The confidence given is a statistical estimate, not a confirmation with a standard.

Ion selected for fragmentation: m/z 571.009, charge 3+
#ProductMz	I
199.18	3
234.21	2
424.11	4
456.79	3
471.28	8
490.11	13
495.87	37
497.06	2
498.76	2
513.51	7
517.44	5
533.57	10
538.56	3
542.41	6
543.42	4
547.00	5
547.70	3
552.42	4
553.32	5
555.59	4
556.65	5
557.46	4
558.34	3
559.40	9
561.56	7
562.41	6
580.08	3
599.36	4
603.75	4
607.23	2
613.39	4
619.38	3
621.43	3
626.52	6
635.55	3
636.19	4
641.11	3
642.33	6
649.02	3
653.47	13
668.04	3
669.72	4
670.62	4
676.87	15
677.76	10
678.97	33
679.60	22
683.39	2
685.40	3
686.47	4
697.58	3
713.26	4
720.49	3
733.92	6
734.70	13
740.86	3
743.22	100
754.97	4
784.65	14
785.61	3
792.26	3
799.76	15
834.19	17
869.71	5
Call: LLKSDEIQSALRLPK
Est. probability: 0.99
Also possible: -
Mods: none
Theoretical neutral mass: 1710.0040 Da
Intensity explained: 45%
Neutral mass: 1710.005 Da
Order not fixed by the main ion series: S4-E6, I7-Q8, A10-L13, P14-K15
Identified fragments: y6 at 697.58, y7 at 784.65, y12^2 at 678.97, y13^2 at 743.22, y13^3 at 495.87, y14^3 at 533.57, b6 at 686.47, b13^2 at 734.70, y14^2 or b7 at 799.76, y7+i at 785.61

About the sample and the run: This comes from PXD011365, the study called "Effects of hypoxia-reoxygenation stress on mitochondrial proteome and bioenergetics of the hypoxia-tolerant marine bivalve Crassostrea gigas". The sample was obtained from Magallana gigas. Recorded for this sample: material: gill mitochondria. Proteins were digested with trypsin. The spectra were recorded with CID fragmentation. Fragments were measured at unit resolution, so match them within 0.5 m/z.